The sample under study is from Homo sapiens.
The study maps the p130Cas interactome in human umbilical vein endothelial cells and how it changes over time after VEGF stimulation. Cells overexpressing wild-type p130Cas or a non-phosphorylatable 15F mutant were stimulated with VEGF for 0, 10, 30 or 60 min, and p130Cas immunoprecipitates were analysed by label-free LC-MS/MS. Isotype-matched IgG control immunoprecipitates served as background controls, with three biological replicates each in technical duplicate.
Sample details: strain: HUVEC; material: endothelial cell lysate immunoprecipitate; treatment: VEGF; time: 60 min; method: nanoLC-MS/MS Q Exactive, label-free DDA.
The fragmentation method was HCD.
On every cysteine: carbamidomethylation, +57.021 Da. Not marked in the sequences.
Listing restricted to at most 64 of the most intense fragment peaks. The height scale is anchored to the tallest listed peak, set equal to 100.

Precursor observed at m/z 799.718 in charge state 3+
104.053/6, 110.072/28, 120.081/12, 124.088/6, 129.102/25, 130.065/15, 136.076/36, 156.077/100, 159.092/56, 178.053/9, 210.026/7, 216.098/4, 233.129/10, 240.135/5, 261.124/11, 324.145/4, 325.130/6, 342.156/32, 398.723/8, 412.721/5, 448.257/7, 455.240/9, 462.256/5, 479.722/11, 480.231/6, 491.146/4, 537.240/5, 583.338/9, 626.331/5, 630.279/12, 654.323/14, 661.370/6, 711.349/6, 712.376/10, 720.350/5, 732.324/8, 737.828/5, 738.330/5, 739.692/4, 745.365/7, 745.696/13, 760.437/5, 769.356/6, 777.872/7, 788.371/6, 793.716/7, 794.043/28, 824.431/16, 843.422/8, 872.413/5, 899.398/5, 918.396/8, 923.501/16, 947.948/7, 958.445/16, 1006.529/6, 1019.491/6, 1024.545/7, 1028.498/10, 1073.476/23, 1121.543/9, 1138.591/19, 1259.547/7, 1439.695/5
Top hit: YPIEHGIITNWDDMEKIWH
Reliability: 99%
Alternative assignments: none
Molecular formula: C111H157N27O31S; Calculated mass: 2396.1260 Da; Matched intensity: 78%; Cleavages seen: 14 of 18; Precursor neutral mass: 2396.132 Da; Residues whose order the peaks leave open: I3-E4, H5-I8
Peak labels:
m/z 104.053: M immonium
m/z 110.072: H immonium
m/z 136.076: Y immonium
m/z 156.077: y1
m/z 159.092: W immonium
m/z 216.098: TN internal
m/z 233.129: a2
m/z 261.124: b2
m/z 324.145: y2-H2O
m/z 342.156: y2
m/z 455.240: y3
m/z 462.256: b8(2+)
m/z 479.722: y7(2+)
m/z 491.146: DDME internal
m/z 537.240: y8(2+)
m/z 583.338: y4
m/z 630.279: y9(2+)
m/z 654.323: b11-NH3(2+)
m/z 711.349: b12-H2O(2+)
m/z 712.376: y5
m/z 720.350: b12(2+)
m/z 737.828: y11(2+)
m/z 738.330: y11(2+) isotope
m/z 745.365: y18(3+)
m/z 745.696: y18(3+) isotope
m/z 769.356: b13-NH3(2+)
m/z 777.872: b13(2+)
m/z 793.716: precursor-H2O(3+)
m/z 794.043: precursor-NH3(3+)
m/z 843.422: y6
m/z 899.398: b15-NH3(2+)
m/z 923.501: b8
m/z 947.948: y15(2+)
m/z 958.445: y7
m/z 1006.529: b9-H2O
m/z 1019.491: b17-H2O(2+)
m/z 1024.545: b9
m/z 1028.498: b17(2+)
m/z 1073.476: y8
m/z 1121.543: b18(2+)
m/z 1138.591: b10
m/z 1259.547: y9
m/z 1439.695: b12